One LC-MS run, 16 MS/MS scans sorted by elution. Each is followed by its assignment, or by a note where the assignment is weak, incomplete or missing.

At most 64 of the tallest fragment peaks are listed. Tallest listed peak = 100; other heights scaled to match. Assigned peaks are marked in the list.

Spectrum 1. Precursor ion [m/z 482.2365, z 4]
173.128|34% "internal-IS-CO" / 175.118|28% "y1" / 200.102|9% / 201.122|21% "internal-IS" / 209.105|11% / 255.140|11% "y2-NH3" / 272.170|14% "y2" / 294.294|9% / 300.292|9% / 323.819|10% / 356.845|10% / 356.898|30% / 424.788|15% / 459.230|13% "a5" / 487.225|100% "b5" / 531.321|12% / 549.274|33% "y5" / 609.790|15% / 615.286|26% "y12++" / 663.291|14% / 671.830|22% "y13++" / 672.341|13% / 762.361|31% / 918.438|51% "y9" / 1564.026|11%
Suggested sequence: RGDTGPISSHPNSAGGYPR (prob. 0.90)

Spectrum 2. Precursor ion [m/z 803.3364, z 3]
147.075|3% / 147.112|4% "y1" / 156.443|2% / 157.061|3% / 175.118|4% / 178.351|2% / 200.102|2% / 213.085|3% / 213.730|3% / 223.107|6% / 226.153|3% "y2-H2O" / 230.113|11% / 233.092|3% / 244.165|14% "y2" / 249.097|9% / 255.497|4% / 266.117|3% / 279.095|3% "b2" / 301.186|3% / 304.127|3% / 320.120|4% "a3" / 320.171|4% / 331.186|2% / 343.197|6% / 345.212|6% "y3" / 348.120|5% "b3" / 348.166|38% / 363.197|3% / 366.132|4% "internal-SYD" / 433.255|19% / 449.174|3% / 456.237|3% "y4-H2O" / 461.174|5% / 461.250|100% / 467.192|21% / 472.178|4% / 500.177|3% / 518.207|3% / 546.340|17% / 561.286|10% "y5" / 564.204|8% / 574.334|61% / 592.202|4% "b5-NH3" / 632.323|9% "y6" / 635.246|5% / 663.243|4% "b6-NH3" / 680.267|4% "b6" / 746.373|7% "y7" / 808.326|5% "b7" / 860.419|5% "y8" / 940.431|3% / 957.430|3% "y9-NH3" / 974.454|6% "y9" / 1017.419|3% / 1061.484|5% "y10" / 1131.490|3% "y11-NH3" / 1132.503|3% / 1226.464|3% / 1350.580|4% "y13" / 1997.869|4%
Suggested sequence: YDS(-18.01)FNAQSYDSSSNNNASETPK (prob. 0.50) or YD(-18.01)SFNAQSYDSSSNNNASETPK (prob. 0.10) or none of these (prob. 0.40)
Same sequence; the site is what is uncertain.

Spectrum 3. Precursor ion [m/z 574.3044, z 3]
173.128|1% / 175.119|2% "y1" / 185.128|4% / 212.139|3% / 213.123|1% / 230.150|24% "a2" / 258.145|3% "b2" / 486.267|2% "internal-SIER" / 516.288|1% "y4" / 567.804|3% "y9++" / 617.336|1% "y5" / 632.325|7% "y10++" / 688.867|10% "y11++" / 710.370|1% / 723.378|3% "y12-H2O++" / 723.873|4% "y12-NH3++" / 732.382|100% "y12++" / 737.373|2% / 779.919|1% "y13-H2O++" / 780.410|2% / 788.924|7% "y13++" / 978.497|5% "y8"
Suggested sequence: (+57.02)-SLSIERPTYTNLNR (prob. 0.85) or none of these (prob. 0.15)

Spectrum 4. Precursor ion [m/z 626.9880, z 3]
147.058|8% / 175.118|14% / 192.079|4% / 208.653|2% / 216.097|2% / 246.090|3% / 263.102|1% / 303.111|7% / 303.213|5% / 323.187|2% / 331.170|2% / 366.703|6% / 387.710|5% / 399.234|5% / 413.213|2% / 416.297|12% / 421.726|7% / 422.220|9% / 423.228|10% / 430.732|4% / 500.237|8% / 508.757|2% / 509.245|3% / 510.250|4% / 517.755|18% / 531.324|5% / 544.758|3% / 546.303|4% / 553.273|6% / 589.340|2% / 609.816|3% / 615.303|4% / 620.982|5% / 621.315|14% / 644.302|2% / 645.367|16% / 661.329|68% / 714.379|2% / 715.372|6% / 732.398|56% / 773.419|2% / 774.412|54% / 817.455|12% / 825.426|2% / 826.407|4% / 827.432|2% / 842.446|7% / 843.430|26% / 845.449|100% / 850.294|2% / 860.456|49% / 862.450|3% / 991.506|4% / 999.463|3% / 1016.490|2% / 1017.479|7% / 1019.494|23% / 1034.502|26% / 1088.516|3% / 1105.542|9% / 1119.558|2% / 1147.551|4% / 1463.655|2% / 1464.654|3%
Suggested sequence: no peptide assigned

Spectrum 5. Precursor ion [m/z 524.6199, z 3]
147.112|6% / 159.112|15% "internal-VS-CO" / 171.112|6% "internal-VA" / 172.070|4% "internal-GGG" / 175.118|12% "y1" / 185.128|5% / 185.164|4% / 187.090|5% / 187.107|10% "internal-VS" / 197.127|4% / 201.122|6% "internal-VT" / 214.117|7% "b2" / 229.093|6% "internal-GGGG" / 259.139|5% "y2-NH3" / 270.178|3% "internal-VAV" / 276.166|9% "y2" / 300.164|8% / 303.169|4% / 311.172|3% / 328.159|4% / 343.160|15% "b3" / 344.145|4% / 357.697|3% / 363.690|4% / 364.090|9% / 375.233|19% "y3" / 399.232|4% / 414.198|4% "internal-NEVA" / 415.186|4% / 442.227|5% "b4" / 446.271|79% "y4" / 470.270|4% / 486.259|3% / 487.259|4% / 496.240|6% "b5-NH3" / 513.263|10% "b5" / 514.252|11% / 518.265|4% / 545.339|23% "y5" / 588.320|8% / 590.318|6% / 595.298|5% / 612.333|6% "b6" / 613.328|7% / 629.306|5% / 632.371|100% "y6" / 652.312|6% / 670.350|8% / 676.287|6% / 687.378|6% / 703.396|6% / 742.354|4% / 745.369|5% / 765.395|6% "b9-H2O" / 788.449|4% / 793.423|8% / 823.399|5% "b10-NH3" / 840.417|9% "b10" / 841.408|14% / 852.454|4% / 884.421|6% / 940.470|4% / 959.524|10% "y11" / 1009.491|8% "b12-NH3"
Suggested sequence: VNEVAVGGGGVSVAVTR selected as M+1 (prob. 0.20) or VN(+0.98)EVAVGGGGVSVAVTR (prob. 0.05) or none of these (prob. 0.75)
Either deamidation, or the instrument picked a heavier isotope.

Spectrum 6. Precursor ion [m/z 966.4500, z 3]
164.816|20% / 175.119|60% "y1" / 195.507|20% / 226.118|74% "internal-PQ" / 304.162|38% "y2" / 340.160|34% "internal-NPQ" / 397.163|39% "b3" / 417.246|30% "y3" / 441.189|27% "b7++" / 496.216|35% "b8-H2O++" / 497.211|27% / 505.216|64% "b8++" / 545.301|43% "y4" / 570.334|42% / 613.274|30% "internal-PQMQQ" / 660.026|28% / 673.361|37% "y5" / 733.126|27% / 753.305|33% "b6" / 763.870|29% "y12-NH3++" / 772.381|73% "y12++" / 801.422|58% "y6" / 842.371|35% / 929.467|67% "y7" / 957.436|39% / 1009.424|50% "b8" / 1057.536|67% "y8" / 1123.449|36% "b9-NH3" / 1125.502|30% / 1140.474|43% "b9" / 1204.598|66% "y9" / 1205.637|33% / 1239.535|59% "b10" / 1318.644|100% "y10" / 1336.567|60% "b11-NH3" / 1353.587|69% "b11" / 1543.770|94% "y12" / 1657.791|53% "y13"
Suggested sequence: QMHPQMQQMVNPQNFQQQQQLER selected as M+1 (prob. 0.95)

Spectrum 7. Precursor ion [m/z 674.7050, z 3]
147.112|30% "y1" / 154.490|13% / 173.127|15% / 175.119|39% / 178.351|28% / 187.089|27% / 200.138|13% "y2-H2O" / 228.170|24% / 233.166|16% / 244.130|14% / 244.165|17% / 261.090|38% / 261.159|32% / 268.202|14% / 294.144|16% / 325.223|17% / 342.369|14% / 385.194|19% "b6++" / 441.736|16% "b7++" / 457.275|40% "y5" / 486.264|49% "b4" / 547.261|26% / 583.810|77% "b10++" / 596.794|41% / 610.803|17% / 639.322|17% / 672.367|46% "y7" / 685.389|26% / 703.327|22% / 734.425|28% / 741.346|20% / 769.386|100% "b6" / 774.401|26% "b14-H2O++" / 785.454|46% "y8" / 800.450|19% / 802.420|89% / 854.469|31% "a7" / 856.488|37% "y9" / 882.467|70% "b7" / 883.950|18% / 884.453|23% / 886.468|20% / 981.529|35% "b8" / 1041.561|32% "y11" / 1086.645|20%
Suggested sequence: RDLTPE(+57.02)IVNAALNTPAAAK (prob. 0.70) or none of these (prob. 0.30)

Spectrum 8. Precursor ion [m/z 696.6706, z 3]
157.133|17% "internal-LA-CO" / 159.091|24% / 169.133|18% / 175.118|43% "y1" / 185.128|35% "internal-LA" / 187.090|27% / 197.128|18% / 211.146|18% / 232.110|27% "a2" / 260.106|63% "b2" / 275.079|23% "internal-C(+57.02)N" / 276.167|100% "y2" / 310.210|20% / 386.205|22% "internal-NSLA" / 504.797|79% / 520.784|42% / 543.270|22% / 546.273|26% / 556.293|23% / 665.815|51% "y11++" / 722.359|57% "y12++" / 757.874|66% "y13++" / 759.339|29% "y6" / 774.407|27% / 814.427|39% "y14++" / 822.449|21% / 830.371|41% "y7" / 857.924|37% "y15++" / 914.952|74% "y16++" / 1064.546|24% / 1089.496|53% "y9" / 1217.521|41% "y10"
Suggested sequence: VC(+57.02)NSLALLQC(+57.02)VASH(+57.02)SDTR (prob. 0.65) or VC(+57.02)NSLALLQC(+57.02)VASHSD(+57.02)TR (prob. 0.05) or none of these (prob. 0.30)
Same sequence; the site is what is uncertain.

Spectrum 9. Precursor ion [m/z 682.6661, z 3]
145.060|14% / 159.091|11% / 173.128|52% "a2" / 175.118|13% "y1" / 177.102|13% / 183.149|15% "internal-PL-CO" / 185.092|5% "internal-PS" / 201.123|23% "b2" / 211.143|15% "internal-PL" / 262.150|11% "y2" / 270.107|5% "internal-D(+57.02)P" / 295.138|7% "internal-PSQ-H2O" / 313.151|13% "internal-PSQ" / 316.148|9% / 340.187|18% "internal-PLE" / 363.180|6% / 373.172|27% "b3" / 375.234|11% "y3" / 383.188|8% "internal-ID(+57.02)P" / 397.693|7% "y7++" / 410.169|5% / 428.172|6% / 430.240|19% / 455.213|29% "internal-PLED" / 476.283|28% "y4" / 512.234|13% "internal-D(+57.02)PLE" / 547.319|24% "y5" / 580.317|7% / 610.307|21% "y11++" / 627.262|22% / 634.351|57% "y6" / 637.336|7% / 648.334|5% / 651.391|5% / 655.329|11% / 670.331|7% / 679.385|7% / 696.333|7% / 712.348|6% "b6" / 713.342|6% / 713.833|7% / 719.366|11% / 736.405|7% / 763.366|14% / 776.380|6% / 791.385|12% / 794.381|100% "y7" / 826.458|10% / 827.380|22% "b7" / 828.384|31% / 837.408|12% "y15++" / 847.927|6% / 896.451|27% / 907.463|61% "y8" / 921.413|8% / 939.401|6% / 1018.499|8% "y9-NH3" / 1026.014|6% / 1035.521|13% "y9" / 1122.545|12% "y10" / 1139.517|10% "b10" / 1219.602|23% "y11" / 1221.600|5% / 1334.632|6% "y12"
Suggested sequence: SID(+57.02)PLEDPSQLC(+57.02)SATLSR (prob. 0.50) or (+57.02)-SIDPLEDPSQLC(+57.02)SATLSR (prob. 0.20) or SIDPLE(+57.02)DPSQLC(+57.02)SATLSR (prob. 0.05) or none of these (prob. 0.25)
Same sequence; the site is what is uncertain.

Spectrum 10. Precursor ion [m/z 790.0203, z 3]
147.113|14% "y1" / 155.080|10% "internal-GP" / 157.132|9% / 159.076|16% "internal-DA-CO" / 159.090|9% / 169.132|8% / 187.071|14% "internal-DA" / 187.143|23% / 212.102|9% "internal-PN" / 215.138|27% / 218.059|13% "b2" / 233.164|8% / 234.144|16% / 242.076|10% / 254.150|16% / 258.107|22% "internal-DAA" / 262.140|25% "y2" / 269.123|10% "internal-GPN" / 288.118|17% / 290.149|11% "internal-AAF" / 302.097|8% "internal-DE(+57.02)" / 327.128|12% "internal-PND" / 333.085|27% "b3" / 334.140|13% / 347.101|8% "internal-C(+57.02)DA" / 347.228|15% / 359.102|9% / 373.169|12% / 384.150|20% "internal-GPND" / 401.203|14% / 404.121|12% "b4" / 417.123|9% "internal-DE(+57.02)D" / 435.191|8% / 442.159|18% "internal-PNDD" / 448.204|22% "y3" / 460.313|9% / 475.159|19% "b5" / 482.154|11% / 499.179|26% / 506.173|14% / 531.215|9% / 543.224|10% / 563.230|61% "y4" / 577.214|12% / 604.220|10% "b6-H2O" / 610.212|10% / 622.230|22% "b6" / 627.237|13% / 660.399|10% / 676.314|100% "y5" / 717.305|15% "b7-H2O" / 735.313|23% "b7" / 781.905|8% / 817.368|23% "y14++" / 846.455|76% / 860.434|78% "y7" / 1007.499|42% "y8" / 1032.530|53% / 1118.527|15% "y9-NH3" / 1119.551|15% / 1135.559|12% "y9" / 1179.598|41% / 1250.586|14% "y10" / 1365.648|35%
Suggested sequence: GC(+57.02)DAAFIGPNDDQFAILDE(+57.02)DK (prob. 0.65) or GC(+57.02)DAAFIGPNDDQFAILD(+57.02)EDK (prob. 0.10) or none of these (prob. 0.25)
Same sequence; the site is what is uncertain.

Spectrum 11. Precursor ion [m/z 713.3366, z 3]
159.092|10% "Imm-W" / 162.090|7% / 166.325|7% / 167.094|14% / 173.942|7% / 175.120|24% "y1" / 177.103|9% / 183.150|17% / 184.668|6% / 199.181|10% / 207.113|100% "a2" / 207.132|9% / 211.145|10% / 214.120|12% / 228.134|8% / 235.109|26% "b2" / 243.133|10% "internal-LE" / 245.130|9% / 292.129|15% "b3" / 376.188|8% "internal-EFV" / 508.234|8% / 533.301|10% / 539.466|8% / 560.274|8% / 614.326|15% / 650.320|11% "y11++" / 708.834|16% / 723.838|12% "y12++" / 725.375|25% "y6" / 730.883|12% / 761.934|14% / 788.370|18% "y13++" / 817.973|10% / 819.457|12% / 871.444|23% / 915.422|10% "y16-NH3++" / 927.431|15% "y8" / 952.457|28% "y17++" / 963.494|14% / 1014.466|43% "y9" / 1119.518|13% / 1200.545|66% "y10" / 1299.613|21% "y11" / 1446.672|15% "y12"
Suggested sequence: SFGSALEFVWSSDGEH(+57.02)AVR (prob. 0.60) or SFGSALEFVWSSDGE(+57.02)HAVR (prob. 0.15) or none of these (prob. 0.25)
Same sequence; the site is what is uncertain.

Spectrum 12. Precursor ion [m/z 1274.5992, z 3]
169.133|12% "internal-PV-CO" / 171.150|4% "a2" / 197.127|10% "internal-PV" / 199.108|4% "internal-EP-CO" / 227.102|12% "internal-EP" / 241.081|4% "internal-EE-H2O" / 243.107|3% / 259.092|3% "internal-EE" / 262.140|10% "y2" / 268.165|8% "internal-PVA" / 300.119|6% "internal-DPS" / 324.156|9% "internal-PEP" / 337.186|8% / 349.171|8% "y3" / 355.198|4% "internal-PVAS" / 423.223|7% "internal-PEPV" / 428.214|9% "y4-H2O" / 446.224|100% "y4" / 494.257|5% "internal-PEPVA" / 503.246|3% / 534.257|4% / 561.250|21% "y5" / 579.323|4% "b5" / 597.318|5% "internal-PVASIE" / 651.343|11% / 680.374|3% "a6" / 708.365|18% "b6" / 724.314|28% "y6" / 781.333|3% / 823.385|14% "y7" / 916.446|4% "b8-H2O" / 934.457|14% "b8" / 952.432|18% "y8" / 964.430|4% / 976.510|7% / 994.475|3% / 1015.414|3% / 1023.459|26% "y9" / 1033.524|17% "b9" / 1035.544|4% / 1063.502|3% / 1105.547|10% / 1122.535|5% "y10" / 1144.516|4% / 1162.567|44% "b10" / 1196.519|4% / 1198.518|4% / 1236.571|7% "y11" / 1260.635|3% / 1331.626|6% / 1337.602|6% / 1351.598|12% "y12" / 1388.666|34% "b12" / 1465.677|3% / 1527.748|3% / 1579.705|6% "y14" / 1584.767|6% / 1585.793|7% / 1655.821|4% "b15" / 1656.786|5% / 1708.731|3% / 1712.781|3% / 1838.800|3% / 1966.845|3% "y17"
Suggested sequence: VVVSH(+57.02)EPEVEPEPVASIEEEDLDNVAEVYDPSDK (prob. 0.40) or (+57.02)-VVVSHEPEVEPEPVASIEEEDLDNVAEVYDPSDK (prob. 0.30) or none of these (prob. 0.30)
Same sequence; the site is what is uncertain.

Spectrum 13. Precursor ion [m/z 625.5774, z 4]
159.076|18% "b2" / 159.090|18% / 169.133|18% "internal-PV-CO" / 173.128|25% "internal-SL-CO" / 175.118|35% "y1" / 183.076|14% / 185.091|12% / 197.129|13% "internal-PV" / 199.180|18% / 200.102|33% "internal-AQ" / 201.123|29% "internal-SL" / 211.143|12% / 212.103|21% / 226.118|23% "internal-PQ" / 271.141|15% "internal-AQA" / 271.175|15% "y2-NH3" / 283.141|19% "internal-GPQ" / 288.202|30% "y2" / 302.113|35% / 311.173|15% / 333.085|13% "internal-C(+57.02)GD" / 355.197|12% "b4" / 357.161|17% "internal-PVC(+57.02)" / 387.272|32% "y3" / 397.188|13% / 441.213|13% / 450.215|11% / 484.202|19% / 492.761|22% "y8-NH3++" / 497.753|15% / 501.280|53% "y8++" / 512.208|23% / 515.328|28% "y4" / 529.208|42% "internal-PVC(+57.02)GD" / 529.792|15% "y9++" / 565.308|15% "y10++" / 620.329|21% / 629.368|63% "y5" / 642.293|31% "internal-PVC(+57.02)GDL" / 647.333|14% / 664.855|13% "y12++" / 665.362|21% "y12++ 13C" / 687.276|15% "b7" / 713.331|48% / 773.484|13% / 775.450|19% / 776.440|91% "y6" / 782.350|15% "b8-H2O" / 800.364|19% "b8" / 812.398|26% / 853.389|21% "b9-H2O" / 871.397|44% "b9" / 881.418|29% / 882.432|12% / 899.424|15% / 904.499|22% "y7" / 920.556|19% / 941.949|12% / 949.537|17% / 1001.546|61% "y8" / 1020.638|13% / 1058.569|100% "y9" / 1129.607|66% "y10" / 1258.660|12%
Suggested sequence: SAPVC(+57.02)GDLAVSLAQAGPQFNQVLR selected as M+1 (prob. 0.99)

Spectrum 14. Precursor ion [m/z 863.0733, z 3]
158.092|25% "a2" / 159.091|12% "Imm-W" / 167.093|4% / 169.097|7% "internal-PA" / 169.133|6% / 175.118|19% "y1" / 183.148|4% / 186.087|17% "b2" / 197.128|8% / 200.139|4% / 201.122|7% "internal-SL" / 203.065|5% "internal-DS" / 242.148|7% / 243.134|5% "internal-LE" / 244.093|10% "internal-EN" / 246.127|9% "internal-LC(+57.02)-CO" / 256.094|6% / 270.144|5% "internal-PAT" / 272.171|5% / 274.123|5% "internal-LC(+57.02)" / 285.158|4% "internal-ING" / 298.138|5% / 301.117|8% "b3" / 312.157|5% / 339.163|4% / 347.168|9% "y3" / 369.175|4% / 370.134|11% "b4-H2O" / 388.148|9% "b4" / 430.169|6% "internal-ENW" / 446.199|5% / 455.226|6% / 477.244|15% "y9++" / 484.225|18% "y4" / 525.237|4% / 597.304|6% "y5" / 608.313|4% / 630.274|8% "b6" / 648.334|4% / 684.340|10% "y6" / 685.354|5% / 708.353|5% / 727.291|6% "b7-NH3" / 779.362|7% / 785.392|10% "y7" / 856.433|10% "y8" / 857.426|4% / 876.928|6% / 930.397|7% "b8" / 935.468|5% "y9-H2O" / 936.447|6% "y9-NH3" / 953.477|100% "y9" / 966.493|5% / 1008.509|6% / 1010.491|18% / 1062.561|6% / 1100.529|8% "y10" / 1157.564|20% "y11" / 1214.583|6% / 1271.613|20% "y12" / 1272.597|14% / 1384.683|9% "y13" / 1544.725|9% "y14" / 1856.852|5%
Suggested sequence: (+57.02)-GADSLENWLC(+57.02)INGFPATSIHGDR (prob. 0.75) or none of these (prob. 0.25)

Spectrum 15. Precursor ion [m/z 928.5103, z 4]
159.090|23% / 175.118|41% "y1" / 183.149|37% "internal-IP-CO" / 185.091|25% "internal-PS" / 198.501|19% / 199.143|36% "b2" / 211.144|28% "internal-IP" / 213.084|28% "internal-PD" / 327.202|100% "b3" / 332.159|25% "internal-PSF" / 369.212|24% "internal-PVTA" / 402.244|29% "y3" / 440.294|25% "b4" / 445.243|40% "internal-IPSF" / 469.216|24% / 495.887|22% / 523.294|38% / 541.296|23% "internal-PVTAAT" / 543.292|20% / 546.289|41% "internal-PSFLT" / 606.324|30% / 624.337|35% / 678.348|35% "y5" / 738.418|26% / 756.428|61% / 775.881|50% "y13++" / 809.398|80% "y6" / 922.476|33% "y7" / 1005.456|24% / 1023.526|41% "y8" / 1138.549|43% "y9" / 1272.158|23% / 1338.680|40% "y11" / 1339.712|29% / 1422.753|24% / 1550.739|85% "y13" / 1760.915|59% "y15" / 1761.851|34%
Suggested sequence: VVQIPVTAATTIPIPSFLTPIPDSLDTLMEFINR selected as M+1 (prob. 0.90)

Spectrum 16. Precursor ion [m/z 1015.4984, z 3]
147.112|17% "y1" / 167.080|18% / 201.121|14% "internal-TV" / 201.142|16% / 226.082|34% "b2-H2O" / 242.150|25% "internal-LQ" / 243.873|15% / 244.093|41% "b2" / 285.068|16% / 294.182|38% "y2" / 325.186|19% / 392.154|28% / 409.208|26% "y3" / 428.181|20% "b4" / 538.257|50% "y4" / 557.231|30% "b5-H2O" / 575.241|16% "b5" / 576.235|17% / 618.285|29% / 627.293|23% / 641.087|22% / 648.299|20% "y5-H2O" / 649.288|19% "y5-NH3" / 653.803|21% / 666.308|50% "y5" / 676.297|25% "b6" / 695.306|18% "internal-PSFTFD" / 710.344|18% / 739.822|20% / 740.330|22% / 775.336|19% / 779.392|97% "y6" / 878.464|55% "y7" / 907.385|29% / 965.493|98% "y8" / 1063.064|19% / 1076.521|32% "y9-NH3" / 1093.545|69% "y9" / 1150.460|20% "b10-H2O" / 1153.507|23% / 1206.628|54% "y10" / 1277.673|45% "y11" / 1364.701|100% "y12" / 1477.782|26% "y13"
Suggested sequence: ENPSFTFDETVQTAISALQSVLQEDFK (prob. 0.90) or ENPAFTYDETVQTAISALQSVLQEDFK (prob. 0.05)
Another sequence also explains some of the peaks.

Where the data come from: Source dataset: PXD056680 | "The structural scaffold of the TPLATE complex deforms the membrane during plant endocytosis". Species: Arabidopsis thaliana. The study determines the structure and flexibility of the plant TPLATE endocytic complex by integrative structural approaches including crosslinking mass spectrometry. For digestion, trypsin was used.